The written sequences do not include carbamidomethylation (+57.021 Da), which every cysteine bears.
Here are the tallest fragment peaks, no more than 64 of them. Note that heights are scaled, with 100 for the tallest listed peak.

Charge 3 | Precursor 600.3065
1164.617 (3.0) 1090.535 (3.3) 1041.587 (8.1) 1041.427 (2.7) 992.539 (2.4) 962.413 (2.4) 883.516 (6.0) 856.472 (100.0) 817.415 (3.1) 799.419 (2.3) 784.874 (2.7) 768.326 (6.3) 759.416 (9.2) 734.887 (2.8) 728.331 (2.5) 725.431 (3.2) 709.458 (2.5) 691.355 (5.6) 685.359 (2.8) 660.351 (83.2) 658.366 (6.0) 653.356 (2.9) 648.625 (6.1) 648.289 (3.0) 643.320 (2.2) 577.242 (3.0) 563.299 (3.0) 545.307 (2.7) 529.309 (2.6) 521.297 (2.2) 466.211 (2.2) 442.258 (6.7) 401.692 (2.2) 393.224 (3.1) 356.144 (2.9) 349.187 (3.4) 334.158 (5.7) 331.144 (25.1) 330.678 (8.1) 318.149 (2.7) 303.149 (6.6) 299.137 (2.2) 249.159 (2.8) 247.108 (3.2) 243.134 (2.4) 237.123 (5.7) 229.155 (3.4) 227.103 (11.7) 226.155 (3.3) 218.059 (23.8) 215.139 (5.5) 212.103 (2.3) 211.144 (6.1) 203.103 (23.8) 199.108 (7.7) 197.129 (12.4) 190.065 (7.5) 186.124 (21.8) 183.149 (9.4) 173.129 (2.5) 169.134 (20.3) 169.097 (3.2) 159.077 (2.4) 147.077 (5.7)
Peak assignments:
- int. PV-28, 169.134
- int. GK, 186.124
- a2, 190.065
- int. PV, 197.129
- b2, 218.059
- int. KP, 226.155
- a3, 303.149
- y6^2+, 330.678
- b3, 331.144
- int. YGK, 349.187
- y10^2+, 521.297
- y5, 563.299
- b5-18, 577.242
- y6-17, 643.320
- y12^2+, 653.356
- y6, 660.351
- y13^2+, 734.887
- y7, 759.416
- y8, 856.472
- y10, 1041.587
Top candidate: CGLYTYGKPVPGRVTM - 0.99
Mods: only the fixed ones
Molecular formula: C80H127N21O22S2
Calculated mass: 1797.8906 Da
Explained intensity: 64%
Bonds covered: 8 of 15
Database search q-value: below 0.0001
Protein match: Alpha-2-macroglobulin (A2M, Q7SIH1)
Neutral mass: 1797.898 Da

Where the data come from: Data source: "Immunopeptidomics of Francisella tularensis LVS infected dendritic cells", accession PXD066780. Measurement was carried out with no protease digestion. Tandem mass spectra were obtained on Q Exactive.